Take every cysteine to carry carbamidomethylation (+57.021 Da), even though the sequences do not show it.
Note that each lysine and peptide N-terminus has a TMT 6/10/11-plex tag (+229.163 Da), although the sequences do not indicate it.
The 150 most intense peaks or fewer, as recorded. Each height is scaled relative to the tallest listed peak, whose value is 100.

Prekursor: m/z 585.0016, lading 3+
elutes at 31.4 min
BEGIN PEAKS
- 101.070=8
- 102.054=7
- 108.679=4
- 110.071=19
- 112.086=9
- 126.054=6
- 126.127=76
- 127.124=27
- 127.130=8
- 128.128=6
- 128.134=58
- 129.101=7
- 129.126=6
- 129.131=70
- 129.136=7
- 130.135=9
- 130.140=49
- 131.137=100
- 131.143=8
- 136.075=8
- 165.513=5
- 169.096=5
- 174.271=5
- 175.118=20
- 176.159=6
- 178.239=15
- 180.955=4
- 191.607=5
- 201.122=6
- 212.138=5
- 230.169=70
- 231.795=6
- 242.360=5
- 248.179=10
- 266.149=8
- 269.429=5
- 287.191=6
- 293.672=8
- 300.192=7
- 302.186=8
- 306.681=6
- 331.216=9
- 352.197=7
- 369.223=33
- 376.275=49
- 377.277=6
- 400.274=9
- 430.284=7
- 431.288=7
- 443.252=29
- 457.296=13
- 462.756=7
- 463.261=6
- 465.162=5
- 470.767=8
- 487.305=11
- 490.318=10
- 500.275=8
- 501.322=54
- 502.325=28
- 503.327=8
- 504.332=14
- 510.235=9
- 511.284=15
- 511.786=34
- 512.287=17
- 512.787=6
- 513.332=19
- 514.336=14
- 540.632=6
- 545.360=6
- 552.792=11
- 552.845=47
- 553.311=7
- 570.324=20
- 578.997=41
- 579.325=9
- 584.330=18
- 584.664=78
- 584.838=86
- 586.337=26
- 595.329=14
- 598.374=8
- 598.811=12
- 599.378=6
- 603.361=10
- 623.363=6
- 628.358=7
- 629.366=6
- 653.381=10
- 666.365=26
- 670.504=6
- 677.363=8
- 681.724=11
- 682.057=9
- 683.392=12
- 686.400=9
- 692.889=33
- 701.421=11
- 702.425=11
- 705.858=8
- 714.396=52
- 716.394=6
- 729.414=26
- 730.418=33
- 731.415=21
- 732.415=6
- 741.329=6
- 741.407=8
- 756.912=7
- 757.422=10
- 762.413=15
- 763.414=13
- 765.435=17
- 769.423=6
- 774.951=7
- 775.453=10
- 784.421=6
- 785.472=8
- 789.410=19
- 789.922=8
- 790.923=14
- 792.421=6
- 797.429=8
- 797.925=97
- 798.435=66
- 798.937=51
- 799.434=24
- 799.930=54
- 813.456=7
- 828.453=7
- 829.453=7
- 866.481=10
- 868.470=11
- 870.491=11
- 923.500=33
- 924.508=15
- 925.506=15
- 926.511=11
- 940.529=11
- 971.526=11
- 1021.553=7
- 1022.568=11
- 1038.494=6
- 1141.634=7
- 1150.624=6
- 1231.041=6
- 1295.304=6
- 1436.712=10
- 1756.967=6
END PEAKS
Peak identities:
y1	175.118
y3	369.223
y5²⁺	306.681
y6	683.392
y9	940.529
y9²⁺	470.767
y13²⁺	677.363
b1	287.191
b2	400.274
b3	457.296
b5	714.396
b6	813.456
b7	870.491
b8	971.526
b10	1141.634
b12²⁺	692.889
y3-NH3	352.197
y5-NH3	595.329
y6-NH3	666.365
y7-NH3	765.435
y8-NH3	866.481
y9-NH3	923.500
y10-NH3	1022.568
y10-NH3²⁺	511.786
y11-NH3	1150.624
a5	686.400
a6	785.472
precursor-H2O³⁺	578.997
Q immonium	101.070
E immonium	102.054
R-NH3 immonium	112.086
tag ion	230.169
reporter ion	126.127
reporter ion	127.124
reporter ion	127.130
reporter ion	128.128
reporter ion	128.134
reporter ion	129.126
reporter ion	129.131
reporter ion	129.136
reporter ion	130.135
reporter ion	130.140
reporter ion	131.137
reporter ion	131.143
y10-NH3²⁺ M+1	512.287
y10-NH3²⁺ M+2	512.787
Likeliest peptide: GLGEQVGTVASRPPR
Confidence in the match: 99%
Next best: -
Elemental formula: C72[13C]4H130N23[15N]O23
Calculated mass: 1751.9845 Da
Bond coverage: 11 of 14
Protein match: LRR binding FLII interacting protein 1 (LRRFIP1, A0ABI7WZS2)
Location: 709-723
Measured neutral mass: 1751.983 Da
Probably co-isolated: TVAPMPPAQDHK, charge 3, m/z 583.99; its peaks: y1 376.275, b2 430.284, b3 501.322, y2 513.332, b4 598.374, y3 628.358, b5 729.414, y6 924.508, y7 1021.553

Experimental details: organism=Felis catus. The study profiles metabolic reprogramming in the kidneys of domestic cats with spontaneous chronic kidney disease, comparing healthy controls, early-stage (IRIS 1/2) and late-stage (IRIS 3/4) CKD. Renal cortex and medulla proteomes were measured with TMT 6-plex multiplexing, with pooled reference channels in every set, alongside serum metabolomics and tissue RNA-seq. Sample conditions: material: kidney cortex. The sample was digested using trypsin. Instrument of acquisition: Orbitrap Fusion Lumos.